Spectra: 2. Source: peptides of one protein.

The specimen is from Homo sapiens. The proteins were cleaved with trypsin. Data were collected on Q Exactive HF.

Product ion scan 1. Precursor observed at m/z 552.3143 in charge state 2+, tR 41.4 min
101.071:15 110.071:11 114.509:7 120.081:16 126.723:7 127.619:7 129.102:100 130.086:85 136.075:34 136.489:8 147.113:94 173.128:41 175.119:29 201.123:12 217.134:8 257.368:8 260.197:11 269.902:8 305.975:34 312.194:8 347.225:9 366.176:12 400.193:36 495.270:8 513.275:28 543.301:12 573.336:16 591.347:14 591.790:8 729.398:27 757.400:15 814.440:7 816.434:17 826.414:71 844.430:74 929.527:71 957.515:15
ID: ENRLPFSIK, 99%
Assigned peaks: immonium F at 120.08; y1-H2O at 129.10; y1-NH3 at 130.09; y1 at 147.11; SI-CO internal at 173.13; SI internal at 201.12; y2 at 260.20; y3 at 347.23; b3 at 400.19; b4-H2O at 495.27; b4 at 513.28; y5-H2O at 573.34; y5 at 591.35; a6 at 729.40; b6 at 757.40; a7 at 816.43; b7-H2O at 826.41; b7 at 844.43; b8 at 957.52

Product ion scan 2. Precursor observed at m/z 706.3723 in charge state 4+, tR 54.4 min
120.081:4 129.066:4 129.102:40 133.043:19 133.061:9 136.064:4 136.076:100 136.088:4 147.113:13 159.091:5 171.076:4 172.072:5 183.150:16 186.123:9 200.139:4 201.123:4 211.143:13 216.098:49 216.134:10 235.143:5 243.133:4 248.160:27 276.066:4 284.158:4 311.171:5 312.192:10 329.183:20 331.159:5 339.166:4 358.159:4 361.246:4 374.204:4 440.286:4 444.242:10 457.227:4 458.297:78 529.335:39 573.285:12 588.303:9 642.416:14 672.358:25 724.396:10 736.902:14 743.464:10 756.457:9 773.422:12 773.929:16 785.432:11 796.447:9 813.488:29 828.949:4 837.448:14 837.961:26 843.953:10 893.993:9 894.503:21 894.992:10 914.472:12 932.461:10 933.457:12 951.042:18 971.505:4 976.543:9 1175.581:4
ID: SKDIEVLEGKPIYVDC[Carbamidomethyl]YGNLAPLTK, 99%
Assigned peaks: y1-H2O at 129.10; immonium C(cam) at 133.04; immonium Y at 136.08; y1 at 147.11; GN internal at 172.07; PI-CO internal at 183.15; GK internal at 186.12; PI internal at 211.14; b2 at 216.13; IE internal at 243.13; y2 at 248.16; DC[Carbamidomethyl] internal at 276.07; PLT internal at 312.19; b3 at 331.16; DIE internal at 358.16; y3 at 361.25; PIY internal at 374.20; y4-H2O at 440.29; b4 at 444.24; DIEV internal at 457.23; y4 at 458.30; y5 at 529.34; b5 at 573.29; PIYVD internal at 588.30; y6 at 642.42; b6 at 672.36; b13^2+ at 736.90; y7 at 756.46; b7 at 785.43; y8-NH3 at 796.45; y8 at 813.49; b15^2+ at 843.95; b8 at 914.47; b9 at 971.51; y9 at 976.54

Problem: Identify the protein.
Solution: Ankyrin-3 (ANK3, Q12955).